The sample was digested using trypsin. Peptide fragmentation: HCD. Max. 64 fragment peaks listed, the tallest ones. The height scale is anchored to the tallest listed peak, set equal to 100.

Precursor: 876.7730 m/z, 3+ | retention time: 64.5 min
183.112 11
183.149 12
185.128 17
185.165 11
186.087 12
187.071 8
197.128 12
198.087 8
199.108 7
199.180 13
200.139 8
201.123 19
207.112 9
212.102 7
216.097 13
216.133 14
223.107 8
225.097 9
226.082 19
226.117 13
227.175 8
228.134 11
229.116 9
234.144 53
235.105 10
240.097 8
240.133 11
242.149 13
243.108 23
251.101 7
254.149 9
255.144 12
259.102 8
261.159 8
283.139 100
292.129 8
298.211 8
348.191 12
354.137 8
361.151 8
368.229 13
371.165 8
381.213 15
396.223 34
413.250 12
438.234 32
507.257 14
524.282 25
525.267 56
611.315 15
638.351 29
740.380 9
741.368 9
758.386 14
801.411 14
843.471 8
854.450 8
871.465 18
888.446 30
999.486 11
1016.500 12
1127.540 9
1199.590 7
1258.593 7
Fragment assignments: 234.144 -> y2, 381.213 -> y3, 438.234 -> y4, 525.267 -> y5, 638.351 -> y6, 801.411 -> y7, 888.446 -> y8, 1016.500 -> y9, 1258.593 -> y11, 283.139 -> b3, 396.223 -> b4, 524.282 -> b5, 611.315 -> b6, 758.386 -> b7, 871.465 -> b8, 216.133 -> y2-H2O, 1127.540 -> y10-NH3, 507.257 -> b5-NH3, 255.144 -> a3, 368.229 -> a4, 843.471 -> a8, 183.112 -> int LS-H2O, 186.087 -> int GQ, 198.087 -> int QS-H2O, 199.180 -> int LL-CO, 201.123 -> int LS, 207.112 -> int SF-CO, 216.097 -> int QS, 223.107 -> int SY-CO, 227.175 -> int LL, 235.105 -> int SF, 242.149 -> int QL, 243.108 -> int NQ, 251.101 -> int SY, 259.102 -> int SGN, 261.159 -> int FL, 292.129 -> int SGF, 348.191 -> int SFL, 371.165 -> int QNQ
Candidate: PGQLQSFLLSGNQNQQSYLSGFSK (99%)
PTMs: none
Formula: C116H178N32O38
Calculated mass: 2627.2980 Da
Mass error: -0.3 ppm
Backbone bonds with an ion: 15 of 23
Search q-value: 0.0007
Order not shown by the fragments: P1-Q3, L9-Q13, N14-Q15, S23-K24